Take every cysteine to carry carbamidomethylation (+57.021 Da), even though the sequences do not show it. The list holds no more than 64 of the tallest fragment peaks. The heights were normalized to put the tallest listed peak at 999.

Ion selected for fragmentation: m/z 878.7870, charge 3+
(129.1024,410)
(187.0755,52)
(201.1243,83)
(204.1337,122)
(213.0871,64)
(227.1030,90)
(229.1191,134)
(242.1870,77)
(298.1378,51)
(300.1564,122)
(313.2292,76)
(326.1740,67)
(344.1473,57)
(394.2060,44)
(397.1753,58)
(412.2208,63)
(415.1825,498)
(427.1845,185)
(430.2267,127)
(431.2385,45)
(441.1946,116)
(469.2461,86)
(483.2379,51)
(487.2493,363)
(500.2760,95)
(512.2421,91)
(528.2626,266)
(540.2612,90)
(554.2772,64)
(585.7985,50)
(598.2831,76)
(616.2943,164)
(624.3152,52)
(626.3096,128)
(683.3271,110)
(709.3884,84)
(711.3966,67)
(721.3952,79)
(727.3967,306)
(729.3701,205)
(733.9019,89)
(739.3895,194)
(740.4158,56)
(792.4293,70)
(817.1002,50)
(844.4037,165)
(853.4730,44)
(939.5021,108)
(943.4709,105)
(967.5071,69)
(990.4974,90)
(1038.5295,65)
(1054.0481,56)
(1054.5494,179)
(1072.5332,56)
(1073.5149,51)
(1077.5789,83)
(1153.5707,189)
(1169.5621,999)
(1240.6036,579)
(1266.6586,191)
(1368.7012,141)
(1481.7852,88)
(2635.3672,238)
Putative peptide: ADIDIKAPDVDIKAPEVDIEGPEGK (99%)
Mods: none | Elemental formula: C115H188N28O42 | Calculated mass: 2633.3436 Da | Intensity explained: 75% | Bonds covered: 16 of 24 | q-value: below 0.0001 | Precursor neutral mass: 2633.339 Da | Order not shown by the fragments: A1-I3, K6-A7, P8-V10, P15-E16, P22-E23, G24-K25
Fragment assignments: 204.1337 [y_2], 430.2267 [y_4], 487.2493 [y_5], 616.2943 [y_6], 729.3701 [y_7], 844.4037 [y_8], 943.4709 [y_9], 1169.5621 [y_11], 1240.6036 [y_12], 1368.7012 [y_13], 1481.7852 [y_14], 1054.0481 [y_20^2+], 300.1564 [b_3], 415.1825 [b_4], 528.2626 [b_5], 727.3967 [b_7], 1038.5295 [b_10], 1153.5707 [b_11], 1266.6586 [b_12], 129.1024 [y_1-18], 412.2208 [y_4-18], 469.2461 [y_5-18], 598.2831 [y_6-18], 397.1753 [b_4-18], 709.3884 [b_7-18], 201.1243 [int DI-28], 213.0871 [int PD], 227.1030 [int PE], 229.1191 [int DI], 242.1870 [int IK], 298.1378 [int APE], 344.1473 [int DID], 427.1845 [int PDVD], 441.1946 [int PEVD], 540.2612 [int PDVDI], 554.2772 [int PEVDI], 683.3271 [int PEVDIE]

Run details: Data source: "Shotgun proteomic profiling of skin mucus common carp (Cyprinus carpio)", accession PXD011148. Origin (species): Cyprinus carpio. Experimental condition: material: skin mucus; treatment: Ichthyophthirius multifiliis exposure by cohabitation; time: 9 days post-exposure; group: exposed 9 days. The proteins had been digested by trypsin. MS instrument: TripleTOF 5600.